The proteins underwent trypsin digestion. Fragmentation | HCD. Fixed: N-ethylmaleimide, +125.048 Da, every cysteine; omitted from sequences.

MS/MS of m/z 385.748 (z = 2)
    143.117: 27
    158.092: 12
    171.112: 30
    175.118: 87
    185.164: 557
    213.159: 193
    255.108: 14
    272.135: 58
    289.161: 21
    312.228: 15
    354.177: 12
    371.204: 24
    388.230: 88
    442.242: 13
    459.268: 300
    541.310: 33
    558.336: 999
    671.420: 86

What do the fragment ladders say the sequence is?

The precursor at m/z 385.748 with charge 2+ has a neutral mass of 769.481 Da.

y ions read from the C-terminal end; the starting point is water plus a proton (19.018):
y1 175.118: +156.100 = R
y2 289.161: +114.043 = N
y3 388.230: +99.069 = V
y4 459.268: +71.038 = A
y5 558.336: +99.068 = V
y6 671.420: +113.084 = L/I
Step from the last y ion to MH+: 99.07 = V

b series | from N-terminus | start H+ (1.007):
b2 213.159: +212.152 = a gap that may be L/I + V (this step gives no order)
b3 312.228: +99.069 = V

Matched to VIVAVNR, 769.481 Da calc. Telling L from I takes more than these masses.

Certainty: almost certain
Identified fragments:
mz,ion
143.117,internal-VA-CO
158.092,y1-NH3
171.112,internal-VA
175.118,y1
185.164,a2
213.159,b2
272.135,y2-NH3
289.161,y2
312.228,b3
371.204,y3-NH3
388.230,y3
442.242,y4-NH3
459.268,y4
541.310,y5-NH3
558.336,y5
671.420,y6